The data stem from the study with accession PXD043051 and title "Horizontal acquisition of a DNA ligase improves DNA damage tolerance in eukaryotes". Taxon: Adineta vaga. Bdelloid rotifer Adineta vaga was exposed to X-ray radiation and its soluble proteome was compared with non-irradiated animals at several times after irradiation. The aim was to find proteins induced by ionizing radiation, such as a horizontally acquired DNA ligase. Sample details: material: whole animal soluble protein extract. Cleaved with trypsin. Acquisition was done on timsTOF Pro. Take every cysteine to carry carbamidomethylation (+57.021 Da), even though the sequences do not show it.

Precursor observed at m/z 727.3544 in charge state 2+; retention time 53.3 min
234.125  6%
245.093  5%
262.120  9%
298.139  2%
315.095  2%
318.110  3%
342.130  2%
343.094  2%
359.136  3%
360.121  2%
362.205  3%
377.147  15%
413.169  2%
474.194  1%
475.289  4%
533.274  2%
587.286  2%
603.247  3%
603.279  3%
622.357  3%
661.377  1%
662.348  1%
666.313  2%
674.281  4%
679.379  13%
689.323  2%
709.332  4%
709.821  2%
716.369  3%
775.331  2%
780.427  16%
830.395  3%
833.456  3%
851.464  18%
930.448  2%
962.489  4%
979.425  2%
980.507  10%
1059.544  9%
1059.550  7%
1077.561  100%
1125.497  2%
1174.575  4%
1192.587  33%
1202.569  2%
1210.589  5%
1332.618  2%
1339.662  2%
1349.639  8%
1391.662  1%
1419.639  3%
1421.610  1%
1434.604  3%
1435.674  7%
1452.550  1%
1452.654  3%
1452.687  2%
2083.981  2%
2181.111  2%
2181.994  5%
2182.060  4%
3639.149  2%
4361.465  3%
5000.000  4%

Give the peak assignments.
234.125 = a2; 245.093 = b2-NH3; 262.120 = b2; 298.139 = internal-PEA; 342.130 = internal-DPE; 359.136 = b3-H2O; 360.121 = b3-NH3; 362.205 = y3; 377.147 = b3; 413.169 = internal-DPEA; 475.289 = y4; 603.247 = b5; 603.279 = internal-PEATGF; 622.357 = y5; 662.348 = y6-NH3; 674.281 = b6; 679.379 = y6; 775.331 = b7; 780.427 = y7; 833.456 = y8-H2O; 851.464 = y8; 962.489 = y9-H2O; 979.425 = b9; 980.507 = y9; 1059.544 = y10-H2O; 1077.561 = y10; 1174.575 = y11-H2O; 1192.587 = y11; 1339.662 = y12

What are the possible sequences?
NFDPEATGFINTK - 0.99

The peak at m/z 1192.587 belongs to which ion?
The ion at m/z 1192.587 is y11, corresponding to the last 11 residues (DPEATGFINTK), charge 1+.